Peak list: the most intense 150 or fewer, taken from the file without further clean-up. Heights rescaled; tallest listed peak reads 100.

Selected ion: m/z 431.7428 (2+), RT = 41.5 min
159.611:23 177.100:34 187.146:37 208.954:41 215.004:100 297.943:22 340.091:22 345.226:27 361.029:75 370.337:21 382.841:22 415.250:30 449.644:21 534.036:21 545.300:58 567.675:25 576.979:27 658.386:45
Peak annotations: 345.226 y3; 545.300 y5; 658.386 y6; 177.100 a2
Best candidate: GFLAEVAR [highly likely, 90%]
Formula: C39H63N11O11
Error: +0.2 ppm
Order taken from the database: G1-F2, A4-E5, V6-R8

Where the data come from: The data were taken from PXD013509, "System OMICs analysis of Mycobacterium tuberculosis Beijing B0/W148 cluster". Sample from Mycobacterium tuberculosis. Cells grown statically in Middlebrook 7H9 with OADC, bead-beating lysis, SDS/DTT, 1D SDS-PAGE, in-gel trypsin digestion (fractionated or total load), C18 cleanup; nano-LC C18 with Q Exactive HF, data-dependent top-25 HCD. The sample: material: cells; medium: Middlebrook 7H9 with OADC; extract: whole-cell lysate, in-gel trypsin digest. Protease for the digest: trypsin.